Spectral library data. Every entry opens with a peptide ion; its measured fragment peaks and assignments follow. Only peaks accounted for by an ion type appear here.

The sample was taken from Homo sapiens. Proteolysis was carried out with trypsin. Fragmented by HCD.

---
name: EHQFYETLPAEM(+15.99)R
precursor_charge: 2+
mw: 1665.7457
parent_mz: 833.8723
Mz: [110.071, 136.075, 248.138, 249.097, 258.154, 266.123, 267.107, 276.133, 322.153, 377.155, 378.142, 395.165, 524.224, 542.231, 555.285, 619.282, 668.370, 687.290, 705.295, 732.369, 769.418, 816.335, 898.454, 962.462, 1061.516, 1125.516, 1208.591, 1272.601, 1400.645]
ab: [233, 115, 57, 964, 269, 177, 999, 53, 115, 767, 160, 649, 419, 161, 668, 515, 140, 134, 106, 120, 640, 130, 321, 190, 493, 224, 440, 223, 54]
ann: ["imm H", "imm Y", "int. QF-CO", "b2-H2O", "y2-CH4SO", "int. HQ", "b2", "int. QF", "y2", "b3-H2O", "b3-NH3", "b3", "b4-H2O", "b4", "y5-CH4SO", "y5", "y6-CH4SO", "b5-H2O", "b5", "y6", "y7-CH4SO", "b6-H2O", "y8-CH4SO", "y8", "y9-CH4SO", "y9", "y10-CH4SO", "y10", "y11"]
Assignment confidence: confident

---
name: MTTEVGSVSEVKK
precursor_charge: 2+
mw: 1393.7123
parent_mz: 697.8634
Mz: [129.103, 130.087, 147.113, 157.098, 185.093, 203.103, 205.101, 213.088, 215.085, 228.171, 229.119, 231.098, 233.096, 275.208, 312.156, 314.135, 316.135, 330.166, 332.146, 374.276, 387.190, 431.215, 445.177, 463.186, 590.352, 689.420, 776.449, 815.463, 833.476, 932.548, 1061.589, 1162.632]
ab: [402, 119, 157, 28, 165, 125, 133, 139, 58, 62, 39, 262, 171, 166, 57, 63, 154, 59, 41, 118, 30, 56, 128, 109, 127, 51, 142, 36, 999, 408, 139, 237]
ann: ["y1-H2O", "y1-NH3", "y1", "int. VG", "int. TT-H2O", "int. TT", "a2", "int. TE-H2O", "b2-H2O", "int. VK", "int. EV", "int. TE", "b2", "y2", "int. TEV-H2O", "int. TTE-H2O", "b3-H2O", "int. TEV", "int. TTE", "y3", "int. TEVG", "int. TTEV", "b4-H2O", "b4", "y5", "y6", "y7", "y8-H2O", "y8", "y9", "y10", "y11"]
Assignment confidence: confident

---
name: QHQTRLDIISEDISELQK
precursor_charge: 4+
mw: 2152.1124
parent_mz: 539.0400
Mz: [129.102, 130.086, 147.113, 189.087, 199.071, 201.123, 217.082, 242.150, 249.098, 257.161, 258.144, 266.125, 275.171, 314.099, 330.167, 332.109, 388.255, 431.220, 431.714, 440.222, 445.192, 487.761, 488.256, 496.767, 499.287, 517.298, 544.304, 553.310, 587.306, 587.820, 588.316, 604.330, 652.341, 709.854, 717.414, 718.860, 832.439, 862.417, 879.438, 975.503, 992.528, 1088.582]
ab: [103, 55, 99, 107, 65, 141, 228, 128, 133, 72, 128, 51, 108, 42, 68, 174, 218, 333, 485, 158, 71, 209, 292, 286, 54, 149, 132, 95, 43, 88, 102, 999, 87, 480, 157, 94, 156, 181, 81, 171, 93, 91]
ann: ["y1-H2O", "y1-NH3", "y1", "int. SE-CO", "int. SE-H2O", "int. IS", "int. SE", "int. LQ", "b2-NH3", "y2-H2O", "y2-NH3", "b2", "y2", "int. SED-H2O", "int. ISE", "int. SED", "y3", "b7-H2O^2+", "b7-NH3^2+", "b7^2+", "int. ISED", "b8-H2O^2+", "b8-NH3^2+", "b8^2+", "y4-H2O", "y4", "b9-H2O^2+", "b9^2+", "y5-NH3", "b10-H2O^2+", "b10-NH3^2+", "y5", "b11-H2O^2+", "b12-H2O^2+", "y6", "b12^2+", "y7", "b7-NH3", "b7", "b8-NH3", "b8", "b9-NH3"]
Assignment confidence: probable

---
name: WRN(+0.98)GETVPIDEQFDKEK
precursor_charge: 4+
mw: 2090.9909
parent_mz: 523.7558
Mz: [101.071, 102.055, 120.081, 129.103, 130.087, 147.113, 159.092, 173.129, 183.149, 201.124, 211.144, 245.076, 258.144, 276.155, 326.170, 343.189, 364.161, 373.174, 404.250, 416.874, 417.211, 455.214, 458.212, 519.278, 519.740, 576.283, 583.272, 615.808, 624.810, 644.280, 666.348, 717.333, 727.316, 745.327, 794.405, 816.400, 844.397, 923.449, 1038.474, 1151.557]
ab: [76, 104, 149, 239, 109, 179, 190, 200, 971, 80, 222, 58, 89, 114, 255, 102, 133, 85, 183, 56, 57, 102, 221, 130, 131, 156, 83, 72, 999, 255, 157, 155, 882, 669, 88, 186, 226, 136, 611, 152]
ann: ["imm Q", "imm E", "imm F", "y1-H2O", "y1-NH3", "y1", "imm W", "int. TV-CO", "int. PI-CO", "int. TV", "int. PI", "int. DE", "y2-H2O", "y2", "int. PID", "b2", "b6-H2O^2+", "int. DKE", "y3", "y10^3+", "y10^3+ isotope", "int. PIDE", "b3", "y4", "y8^2+", "y9^2+", "int. PIDEQ", "y10-H2O^2+", "y10^2+", "b5", "y5", "a6", "b6-H2O", "b6", "y6", "a7", "b7", "y7", "y8", "y9"]
Assignment confidence: confident

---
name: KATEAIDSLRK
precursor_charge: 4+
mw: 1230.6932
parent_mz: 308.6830
Mz: [129.103, 130.087, 147.114, 151.097, 157.135, 172.146, 173.130, 182.130, 183.114, 185.130, 200.141, 201.125, 229.120, 252.171, 283.179, 286.189, 300.679, 301.169, 301.190, 303.216, 357.223, 366.228, 401.747, 412.221, 416.302, 430.232, 457.257, 472.253, 483.260, 486.310, 501.269, 503.334, 600.352, 601.341, 618.362]
ab: [297, 38, 49, 65, 370, 30, 33, 51, 110, 105, 180, 58, 102, 255, 59, 32, 40, 34, 124, 54, 105, 246, 118, 47, 196, 233, 40, 42, 54, 47, 54, 541, 60, 46, 999]
ann: ["y1-H2O", "y1-NH3", "y1", "b3^2+", "int. AI-CO", "a2", "int. SL-CO", "b2-H2O", "b2-NH3", "int. AI", "b2", "int. SL", "int. ID", "y4^2+", "b3-H2O", "y2-NH3", "y5-H2O^2+", "y5-NH3^2+", "b3", "y2", "y6-H2O^2+", "y6^2+", "y7^2+", "b4-H2O", "y3", "b4", "y8-H2O^2+", "int. DSLR", "b5-H2O", "y4-NH3", "b5", "y4", "y5-H2O", "y5-NH3", "y5"]
Assignment confidence: confident